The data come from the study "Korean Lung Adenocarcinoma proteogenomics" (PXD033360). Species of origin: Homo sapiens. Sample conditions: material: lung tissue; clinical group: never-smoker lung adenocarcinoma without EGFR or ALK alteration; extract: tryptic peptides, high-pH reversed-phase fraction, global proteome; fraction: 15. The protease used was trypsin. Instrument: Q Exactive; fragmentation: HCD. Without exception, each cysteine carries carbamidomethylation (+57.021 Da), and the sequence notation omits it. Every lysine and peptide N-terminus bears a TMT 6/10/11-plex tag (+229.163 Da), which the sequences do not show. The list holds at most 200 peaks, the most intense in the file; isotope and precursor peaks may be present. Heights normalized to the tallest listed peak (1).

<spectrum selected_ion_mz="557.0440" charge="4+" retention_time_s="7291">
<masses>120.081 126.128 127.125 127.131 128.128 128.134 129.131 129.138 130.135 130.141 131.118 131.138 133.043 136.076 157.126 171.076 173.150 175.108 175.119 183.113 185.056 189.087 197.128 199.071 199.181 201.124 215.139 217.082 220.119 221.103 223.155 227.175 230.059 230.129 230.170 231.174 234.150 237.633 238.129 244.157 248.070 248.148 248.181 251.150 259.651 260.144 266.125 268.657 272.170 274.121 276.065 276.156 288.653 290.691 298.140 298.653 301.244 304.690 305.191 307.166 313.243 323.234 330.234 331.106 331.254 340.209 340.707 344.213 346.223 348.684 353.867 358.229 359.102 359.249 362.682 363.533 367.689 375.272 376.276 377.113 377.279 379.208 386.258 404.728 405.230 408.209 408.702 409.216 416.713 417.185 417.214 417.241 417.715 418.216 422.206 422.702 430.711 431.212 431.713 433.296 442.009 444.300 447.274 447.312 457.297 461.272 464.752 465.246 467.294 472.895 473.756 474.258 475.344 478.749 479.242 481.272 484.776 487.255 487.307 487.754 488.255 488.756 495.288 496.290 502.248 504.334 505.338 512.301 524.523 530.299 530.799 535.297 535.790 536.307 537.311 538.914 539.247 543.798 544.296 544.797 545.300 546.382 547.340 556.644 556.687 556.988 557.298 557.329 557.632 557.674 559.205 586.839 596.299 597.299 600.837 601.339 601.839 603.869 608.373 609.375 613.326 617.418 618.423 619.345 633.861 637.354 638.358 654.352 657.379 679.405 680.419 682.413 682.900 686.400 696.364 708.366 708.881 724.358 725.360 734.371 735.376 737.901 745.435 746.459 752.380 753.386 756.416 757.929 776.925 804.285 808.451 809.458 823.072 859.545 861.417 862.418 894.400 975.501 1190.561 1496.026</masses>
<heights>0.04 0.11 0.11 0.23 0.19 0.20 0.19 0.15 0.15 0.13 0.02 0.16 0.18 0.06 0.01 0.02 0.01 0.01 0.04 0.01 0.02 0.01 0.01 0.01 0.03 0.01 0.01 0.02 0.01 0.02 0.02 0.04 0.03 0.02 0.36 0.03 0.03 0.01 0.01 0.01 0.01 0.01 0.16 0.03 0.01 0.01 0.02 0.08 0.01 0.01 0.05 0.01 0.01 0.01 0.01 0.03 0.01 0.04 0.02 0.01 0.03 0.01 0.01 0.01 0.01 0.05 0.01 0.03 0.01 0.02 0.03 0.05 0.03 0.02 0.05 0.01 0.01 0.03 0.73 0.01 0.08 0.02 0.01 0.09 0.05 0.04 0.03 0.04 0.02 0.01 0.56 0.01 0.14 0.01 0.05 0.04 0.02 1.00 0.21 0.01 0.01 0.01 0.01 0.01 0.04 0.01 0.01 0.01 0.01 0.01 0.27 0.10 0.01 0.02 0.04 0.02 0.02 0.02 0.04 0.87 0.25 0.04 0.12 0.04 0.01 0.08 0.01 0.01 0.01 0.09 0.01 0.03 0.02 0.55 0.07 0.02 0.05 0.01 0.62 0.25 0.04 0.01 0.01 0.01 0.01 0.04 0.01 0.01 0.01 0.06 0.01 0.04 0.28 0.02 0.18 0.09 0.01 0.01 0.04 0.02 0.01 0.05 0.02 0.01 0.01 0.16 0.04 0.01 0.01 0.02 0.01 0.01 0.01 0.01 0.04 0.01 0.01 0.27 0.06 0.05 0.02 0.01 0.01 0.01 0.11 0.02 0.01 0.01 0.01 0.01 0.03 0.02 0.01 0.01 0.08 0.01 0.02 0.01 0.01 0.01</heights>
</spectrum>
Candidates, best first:
#1 NHDQHLLLLCDTCK (near certain, 99%)
Precursor mass error: -1.3 ppm
Explained intensity: 71%
Bond coverage: 13 of 13
From protein: PHD finger protein 14 (PHF14, O94880)
Protein positions: 734-747
Neutral mass: 2224.147 Da
Identified fragments:
- tag reporter, 126.128
- tag reporter, 127.125
- tag reporter, 127.131
- tag reporter, 128.128
- tag reporter, 128.134
- tag reporter, 129.131
- tag reporter, 129.138
- tag reporter, 130.135
- tag reporter, 130.141
- tag reporter, 131.138
- immonium C(cam), 133.043
- int DT-CO, 189.087
- int DT-H2O, 199.071
- int LL-CO, 199.181
- int DT, 217.082
- int HL-CO, 223.155
- int LL, 227.175
- cleaved tag, 230.170
- cleaved tag+i, 231.174
- int QH-CO, 238.129
- int CD-CO, 248.070
- int HL, 251.150
- y2-NH3^2, 260.144
- int QH, 266.125
- y2^2, 268.657
- int LC, 274.121
- int CD, 276.065
- b3^2, 298.653
- b1, 344.213
- int CDT-H2O, 359.102
- y1-NH3, 359.249
- b4^2, 362.682
- y4-H2O^2, 367.689
- y1, 376.276
- int CDT, 377.113
- y1+i, 377.279
- int QHL, 379.208
- b5-H2O^2, 422.206
- b5-NH3^2, 422.702
- b5^2, 431.212
- b5^2+i, 431.713
- b6-H2O^2, 478.749
- b6-NH3^2, 479.242
- b2, 481.272
- b6^2, 487.754
- b6^2+i, 488.255
- b6^2+2i, 488.756
- y2, 536.307
- y2+i, 537.311
- b7^2, 544.296
- b7^2+i, 544.797
- b7^2+2i, 545.300
- b3, 596.299
- b3+i, 597.299
- b8^2, 600.837
- b8^2+i, 601.339
- b8^2+2i, 601.839
- y3-H2O, 619.345
- y3, 637.354
- y3+i, 638.358
- b9^2, 657.379
- a4, 696.364
- b4, 724.358
- b4+i, 725.360
- y4-H2O, 734.371
- y4-H2O+i, 735.376
- y4, 752.380
- y4+i, 753.386
- b5, 861.417
- b5+i, 862.418
- y5-H2O, 894.400